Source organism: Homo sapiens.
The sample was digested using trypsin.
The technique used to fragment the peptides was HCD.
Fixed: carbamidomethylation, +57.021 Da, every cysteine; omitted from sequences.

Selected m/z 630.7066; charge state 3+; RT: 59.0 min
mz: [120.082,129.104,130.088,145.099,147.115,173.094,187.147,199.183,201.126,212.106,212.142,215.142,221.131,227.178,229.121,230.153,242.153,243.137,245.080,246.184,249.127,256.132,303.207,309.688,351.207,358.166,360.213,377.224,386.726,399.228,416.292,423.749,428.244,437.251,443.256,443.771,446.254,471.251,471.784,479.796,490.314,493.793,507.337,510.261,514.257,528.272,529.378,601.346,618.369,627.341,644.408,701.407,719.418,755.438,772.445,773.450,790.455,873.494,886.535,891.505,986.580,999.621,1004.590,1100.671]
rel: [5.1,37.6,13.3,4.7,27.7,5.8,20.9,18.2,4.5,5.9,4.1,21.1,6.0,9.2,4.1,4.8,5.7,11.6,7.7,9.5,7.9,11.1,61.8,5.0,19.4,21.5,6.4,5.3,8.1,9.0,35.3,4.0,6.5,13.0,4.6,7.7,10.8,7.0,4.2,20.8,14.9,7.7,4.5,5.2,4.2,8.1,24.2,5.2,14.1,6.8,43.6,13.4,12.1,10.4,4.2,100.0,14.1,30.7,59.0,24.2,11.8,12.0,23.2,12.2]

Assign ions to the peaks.
y1 +K 147.115 | y2 +V 246.184 | y3 +G 303.207 | y4 +L 416.292 | y5 +I 529.378 | y6 +D 644.408 | y7 +E 773.450 | y8 +I 886.535 | y8++ 443.771 | y9 +L 999.621 | y10 +T 1100.671 | b2 +KT 230.153 | b3 +F 377.224 | b4 +L 490.314 | b5 +Q 618.369 | b5++ 309.688 | b6 +T 719.418 | b6++ 360.213 | b7 +A 790.455 | b8 +T 891.505 | b8++ 446.254 | b9 +L 1004.590 | y1-H2O 129.104 | y1-NH3 130.088 | y7-H2O 755.438 | b2-H2O 212.142 | b5-NH3 601.346 | b6-H2O 701.407 | b6-H2O++ 351.207 | b7-H2O 772.445 | b7-H2O++ 386.726 | b8-H2O 873.494 | b8-H2O++ 437.251 | b9-H2O 986.580 | b9-H2O++ 493.793 | int. TA-CO 145.099 | int. TA 173.094 | int. TL-CO 187.147 | int. LI-CO 199.183 | int. DI-CO 201.126 | int. TL 215.142 | int. TF-CO 221.131 | int. LI 227.178 | int. DI 229.121 | int. LQ 242.153 | int. IE 243.137 | int. ED 245.080 | int. TF 249.127 | int. IED 358.166 | int. DILG 399.228 | int. LIED 471.251 | imm(F) 120.082

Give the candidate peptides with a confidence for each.
KTFLQTATLIEDILGVK - 99%

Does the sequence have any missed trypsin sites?
1, on the C-terminal side of K1.

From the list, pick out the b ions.
b2, b3, b4, b5, b6, b7, b8 and b9.

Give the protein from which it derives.
Short transient receptor potential channel 4-associated protein (TRPC4AP, Q8TEL6), residues 202 to 218.